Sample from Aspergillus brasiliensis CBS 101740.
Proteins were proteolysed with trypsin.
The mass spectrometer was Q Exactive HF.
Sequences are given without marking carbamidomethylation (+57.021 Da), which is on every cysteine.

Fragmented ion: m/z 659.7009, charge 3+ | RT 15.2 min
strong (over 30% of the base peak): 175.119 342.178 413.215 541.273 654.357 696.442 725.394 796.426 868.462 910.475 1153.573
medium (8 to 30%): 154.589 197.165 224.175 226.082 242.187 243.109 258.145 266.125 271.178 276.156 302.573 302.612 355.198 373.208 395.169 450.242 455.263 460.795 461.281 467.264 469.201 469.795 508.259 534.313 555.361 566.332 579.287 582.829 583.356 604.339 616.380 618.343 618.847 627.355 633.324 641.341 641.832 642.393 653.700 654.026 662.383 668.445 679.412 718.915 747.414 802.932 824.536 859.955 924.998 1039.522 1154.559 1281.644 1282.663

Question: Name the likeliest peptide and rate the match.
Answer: KLNQVIKNENAAIGAHEK
ID confidence: 99%

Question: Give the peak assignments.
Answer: 654.357: y6, 541.273: y5, 725.394: y7, 413.215: y3, 696.442: b6, 796.426: y8, 910.475: y9, 342.178: int. NQV, 1153.573: y11, 868.462: y16^2, 243.109: int. NQ, 566.332: b5-17, 1039.522: y10, 258.145: y2-18, 276.156: y2, 583.356: b5, 824.536: b7, 395.169: int. GAHE, 654.026: precursor-17^3, 924.998: y17^2, 455.263: int. LNQV, 534.313: b9^2, 618.847: b11-17^2+i, 469.795: b8^2, 859.955: y16-17^2, 641.341: y12^2, 1281.644: y12, 747.414: b14^2, 242.187: b2, 555.361: a5, 467.264: b4-17, 668.445: a6, 618.343: b11-17^2, 679.412: b6-17, 461.281: b8-17^2, 653.700: precursor-18^3, 266.125: int. GAH, 582.829: b10-17^2, 802.932: y15-17^2, 662.383: b12^2, 224.175: b2-18, 718.915: b13^2, 460.795: b8-18^2

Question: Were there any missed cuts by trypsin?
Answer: 2, after K1 and K7.

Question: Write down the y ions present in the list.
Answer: y2, y3, y5, y6, y7, y8, y9, y10, y11, y12, y16 and y17.

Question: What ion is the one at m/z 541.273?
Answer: m/z 541.273: y5, the last 5 residues (GAHEK), charge 1+.